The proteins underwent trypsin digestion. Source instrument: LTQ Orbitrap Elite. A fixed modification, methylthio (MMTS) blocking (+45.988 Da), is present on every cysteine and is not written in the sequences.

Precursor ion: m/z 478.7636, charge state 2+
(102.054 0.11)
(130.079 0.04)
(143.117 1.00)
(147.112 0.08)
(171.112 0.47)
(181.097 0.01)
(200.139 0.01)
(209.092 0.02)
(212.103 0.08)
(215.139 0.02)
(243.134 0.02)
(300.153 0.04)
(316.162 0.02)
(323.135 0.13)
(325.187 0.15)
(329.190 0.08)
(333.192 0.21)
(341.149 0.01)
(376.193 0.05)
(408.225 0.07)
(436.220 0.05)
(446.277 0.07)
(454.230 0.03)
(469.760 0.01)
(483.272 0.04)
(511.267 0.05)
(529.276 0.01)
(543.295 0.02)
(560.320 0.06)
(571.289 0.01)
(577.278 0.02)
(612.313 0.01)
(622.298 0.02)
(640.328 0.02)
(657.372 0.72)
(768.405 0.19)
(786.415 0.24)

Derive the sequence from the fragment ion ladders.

The neutral mass of the precursor (m/z 478.7636, 2+) is 955.513 Da.

The y series goes from the C-terminus, and its starting value is water plus a proton (19.018):
y1 147.112: +128.094 = K
y2 333.192: +186.080 = W
y3 446.277: +113.085 = L/I
y4 560.320: +114.043 = N
y5 657.372: +97.052 = P
y6 786.415: +129.043 = E
The gap from the last y ion to the whole peptide (MH+) is 170.10, which corresponds to a gap that fits A + V, or G + L/I (order open)

b ions: N-terminus first, starting mass one proton (1.007):
b2 171.112: +170.105 = a gap that fits A + V, or G + L/I (order open)
b3 300.153: +129.041 = E

Reading, N- to C-terminus: [170.105]EPNLWK (unresolved stretches are given as masses). Read L as L or I.

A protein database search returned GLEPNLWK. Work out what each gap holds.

- GL: calculated 170.106, observed 170.105
Peptide mass: 955.513 Da (calculated).

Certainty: 99%
Assigned peaks: 102.054 is E immonium | 143.117 is a2 | 147.112 is y1 | 171.112 is b2 | 212.103 is int. PN | 215.139 is int. LE-CO | 243.134 is int. LE | 300.153 is b3 | 316.162 is y2-NH3 | 325.187 is int. PNL | 329.190 is y5 2+ | 333.192 is y2 | 446.277 is y3 | 454.230 is int. LEPN | 469.760 is p-H2O 2+ | 511.267 is int. PNLW | 543.295 is y4-NH3 | 560.320 is y4 | 657.372 is y5 | 768.405 is y6-H2O | 786.415 is y6